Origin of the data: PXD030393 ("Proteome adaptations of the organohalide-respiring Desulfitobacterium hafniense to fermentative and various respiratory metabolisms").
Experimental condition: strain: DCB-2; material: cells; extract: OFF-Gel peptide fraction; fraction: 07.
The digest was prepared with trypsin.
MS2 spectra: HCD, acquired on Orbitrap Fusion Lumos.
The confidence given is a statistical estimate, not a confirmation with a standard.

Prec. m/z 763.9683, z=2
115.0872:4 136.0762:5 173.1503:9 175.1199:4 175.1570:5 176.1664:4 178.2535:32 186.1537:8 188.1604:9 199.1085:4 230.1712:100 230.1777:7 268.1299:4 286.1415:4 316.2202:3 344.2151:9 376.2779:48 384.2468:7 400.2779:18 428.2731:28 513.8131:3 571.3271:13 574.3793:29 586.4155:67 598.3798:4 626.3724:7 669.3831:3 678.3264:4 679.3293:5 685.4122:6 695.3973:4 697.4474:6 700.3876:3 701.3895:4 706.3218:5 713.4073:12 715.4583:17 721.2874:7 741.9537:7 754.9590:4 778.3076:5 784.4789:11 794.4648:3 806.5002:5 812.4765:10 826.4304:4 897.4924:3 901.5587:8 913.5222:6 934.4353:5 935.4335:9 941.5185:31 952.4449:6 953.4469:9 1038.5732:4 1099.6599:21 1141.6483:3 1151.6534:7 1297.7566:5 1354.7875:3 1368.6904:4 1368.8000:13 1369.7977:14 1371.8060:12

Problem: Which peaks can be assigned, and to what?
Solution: 376.2779: y1 +K[TMT6plex] | 586.4155: y3 +PI | 715.4583: y4 +E | 901.5587: y6 +SV | 1099.6599: y8 +PT | 428.2731: b2 +[TMT6plex]-PT | 626.3724: b4 +PT | 713.4073: b5 +S | 812.4765: b6 +V | 941.5185: b7 +E | 1038.5732: b8 +P | 1151.6534: b9 +I | 697.4474: y4-H2O | 695.3973: b5-H2O | 794.4648: b6-H2O | 400.2779: a2 | 598.3798: a4 | 685.4122: a5 | 784.4789: a6 | 913.5222: a7 | 754.9590: precursor-H2O²⁺ | 199.1085: TP internal | 268.1299: PTS-H2O internal | 286.1415: PTS internal | 230.1712: whole tag

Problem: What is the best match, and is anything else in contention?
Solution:
#1 [TMT6plex]-PTPTSVEPIK[TMT6plex], probability 99%